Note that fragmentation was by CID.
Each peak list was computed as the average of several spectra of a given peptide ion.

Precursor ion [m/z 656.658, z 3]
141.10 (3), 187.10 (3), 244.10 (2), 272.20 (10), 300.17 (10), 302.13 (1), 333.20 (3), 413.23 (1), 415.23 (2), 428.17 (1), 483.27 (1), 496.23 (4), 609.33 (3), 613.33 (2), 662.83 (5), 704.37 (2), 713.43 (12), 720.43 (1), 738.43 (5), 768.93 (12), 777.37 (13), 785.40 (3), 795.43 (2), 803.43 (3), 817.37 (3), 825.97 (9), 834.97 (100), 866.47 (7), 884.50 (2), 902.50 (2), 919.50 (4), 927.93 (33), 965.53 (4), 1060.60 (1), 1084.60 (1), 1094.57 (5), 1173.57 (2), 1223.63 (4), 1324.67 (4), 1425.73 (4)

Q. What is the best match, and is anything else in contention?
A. LWDQTTEEVKEIYGEK [very high]

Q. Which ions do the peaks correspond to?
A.
927.93 → y15++
777.37 → y13++
300.17 → b2
866.47 → y7
662.83 → y11++
1094.57 → y9
496.23 → y4
1324.67 → y11
965.53 → y8
1223.63 → y10
1425.73 → y12
609.33 → y5
704.37 → y12-H2O++
483.27 → y8++

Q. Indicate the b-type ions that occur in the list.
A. b2.

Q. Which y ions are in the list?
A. y4, y5, y7, y8, y9, y10, y11, y12, y13 and y15.

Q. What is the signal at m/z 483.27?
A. Ion: y8++. m/z: 483.27. Corresponds to the last 8 residues (VKEIYGEK), charge 2+.